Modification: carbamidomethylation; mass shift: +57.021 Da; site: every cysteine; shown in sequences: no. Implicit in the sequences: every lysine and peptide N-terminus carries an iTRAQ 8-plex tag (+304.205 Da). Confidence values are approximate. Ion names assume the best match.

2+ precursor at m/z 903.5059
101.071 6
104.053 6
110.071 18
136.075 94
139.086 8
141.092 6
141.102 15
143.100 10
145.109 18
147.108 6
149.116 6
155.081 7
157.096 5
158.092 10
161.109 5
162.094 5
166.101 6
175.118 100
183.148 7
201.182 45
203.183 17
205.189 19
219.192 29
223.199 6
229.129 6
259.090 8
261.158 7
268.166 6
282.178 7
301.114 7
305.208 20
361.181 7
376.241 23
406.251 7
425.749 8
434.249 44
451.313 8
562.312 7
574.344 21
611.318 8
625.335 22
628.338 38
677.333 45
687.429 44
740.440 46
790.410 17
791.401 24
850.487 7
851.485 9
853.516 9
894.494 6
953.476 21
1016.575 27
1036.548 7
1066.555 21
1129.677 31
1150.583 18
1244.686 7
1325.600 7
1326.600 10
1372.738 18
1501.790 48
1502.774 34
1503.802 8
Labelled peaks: 101.071 is immonium Q | 136.075 is immonium Y | 158.092 is y(1)-NH3 | 175.118 is y(1) | 229.129 is y(2)-NH3 | 282.178 is internal PIA | 305.208 is intact tag | 406.251 is a(1) | 434.249 is b(1) | 562.312 is b(2) | 677.333 is b(3) | 740.440 is y(7) | 790.410 is b(4) | 853.516 is y(8) | 894.494 is precursor-H2O 2+ | 953.476 is b(5) | 1016.575 is y(9) | 1066.555 is b(6) | 1129.677 is y(10) | 1244.686 is y(11) | 1372.738 is y(12)
Top candidate: EQDIYLPIANVAR
Estimated confidence: 99%
Lower-ranked matches: none in contention
Calculated mass: 1804.9990 Da; Precursor mass error: -1.0 ppm; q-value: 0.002; Residues whose order the peaks leave open: P7-A12

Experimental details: Enzymatic digestion was performed using trypsin. Spectra were acquired on Q Exactive.